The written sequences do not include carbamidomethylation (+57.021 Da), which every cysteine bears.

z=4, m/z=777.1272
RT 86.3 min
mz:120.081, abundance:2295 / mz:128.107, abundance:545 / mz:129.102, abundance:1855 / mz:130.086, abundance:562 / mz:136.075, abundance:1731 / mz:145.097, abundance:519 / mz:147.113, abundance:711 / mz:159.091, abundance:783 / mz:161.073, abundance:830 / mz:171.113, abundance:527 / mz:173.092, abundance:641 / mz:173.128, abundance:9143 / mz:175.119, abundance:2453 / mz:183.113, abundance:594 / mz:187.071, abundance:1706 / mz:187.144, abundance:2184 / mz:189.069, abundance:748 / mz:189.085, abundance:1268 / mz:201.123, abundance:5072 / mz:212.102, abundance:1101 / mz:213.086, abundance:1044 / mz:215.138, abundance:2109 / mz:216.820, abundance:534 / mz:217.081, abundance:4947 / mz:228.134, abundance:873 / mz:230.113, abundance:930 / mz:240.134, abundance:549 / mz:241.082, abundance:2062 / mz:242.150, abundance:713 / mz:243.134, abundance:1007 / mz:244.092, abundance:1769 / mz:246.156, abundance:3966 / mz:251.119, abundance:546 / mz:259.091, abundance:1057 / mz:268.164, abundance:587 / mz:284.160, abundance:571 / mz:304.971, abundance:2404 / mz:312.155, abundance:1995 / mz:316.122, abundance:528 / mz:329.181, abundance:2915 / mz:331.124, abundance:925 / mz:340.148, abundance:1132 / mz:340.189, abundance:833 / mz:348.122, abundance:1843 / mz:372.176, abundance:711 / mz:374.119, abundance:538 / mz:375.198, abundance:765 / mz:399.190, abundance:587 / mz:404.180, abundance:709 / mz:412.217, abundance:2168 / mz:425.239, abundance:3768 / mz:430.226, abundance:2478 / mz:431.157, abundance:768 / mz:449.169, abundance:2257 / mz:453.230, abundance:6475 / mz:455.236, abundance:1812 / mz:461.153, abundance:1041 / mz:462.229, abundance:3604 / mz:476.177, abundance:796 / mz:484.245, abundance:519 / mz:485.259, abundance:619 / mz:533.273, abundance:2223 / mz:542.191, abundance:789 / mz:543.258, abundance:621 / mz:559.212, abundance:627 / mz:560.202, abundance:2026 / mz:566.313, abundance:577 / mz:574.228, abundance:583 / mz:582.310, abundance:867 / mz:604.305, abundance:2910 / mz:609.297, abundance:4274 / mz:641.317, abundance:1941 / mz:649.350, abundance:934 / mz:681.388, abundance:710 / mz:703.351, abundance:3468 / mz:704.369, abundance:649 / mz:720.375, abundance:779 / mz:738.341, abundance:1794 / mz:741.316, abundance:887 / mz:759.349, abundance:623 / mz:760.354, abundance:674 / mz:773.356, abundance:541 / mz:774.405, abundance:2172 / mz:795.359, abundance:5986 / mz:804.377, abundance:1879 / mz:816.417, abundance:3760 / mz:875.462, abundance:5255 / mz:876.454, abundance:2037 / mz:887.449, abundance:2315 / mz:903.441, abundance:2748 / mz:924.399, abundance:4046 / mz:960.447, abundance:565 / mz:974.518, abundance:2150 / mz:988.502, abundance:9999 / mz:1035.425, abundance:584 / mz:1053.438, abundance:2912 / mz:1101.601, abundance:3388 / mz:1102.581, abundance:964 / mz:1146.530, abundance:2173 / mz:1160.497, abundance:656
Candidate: TVSNELEEEELATLSEEDIVTAVAAWEK
ID confidence: fairly confident
Other possibilities: none
PTMs: none | Calculated mass: 3104.4925 Da | Share of listed intensity explained: 21% | Bond coverage: 10 of 27 | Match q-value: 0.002 | Observed mass: 3104.480 Da | Stretches of unproven order: T1-V2, S3-E7, L11-I19, A22-V23, W26-E27
Matched peaks:
ion	m/z
y1	147.113
y3	462.229
y4	533.273
y5	604.305
y7	774.405
y8	875.462
y9	974.518
b2	201.123
b7	773.356
b10	1160.497
y1-H2O	129.102
y1-NH3	130.086
b2-H2O	183.113
a2	173.128
immonium W	159.091

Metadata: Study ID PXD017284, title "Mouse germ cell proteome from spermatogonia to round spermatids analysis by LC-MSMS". This sample is of Mus musculus origin. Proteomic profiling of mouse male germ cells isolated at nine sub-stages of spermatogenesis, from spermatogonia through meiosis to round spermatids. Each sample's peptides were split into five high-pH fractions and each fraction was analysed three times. Recorded for this sample: material: male germ cells; fraction: fraction 1. The proteins underwent trypsin digestion. Fragment spectra were generated by HCD and measured on Q Exactive HF.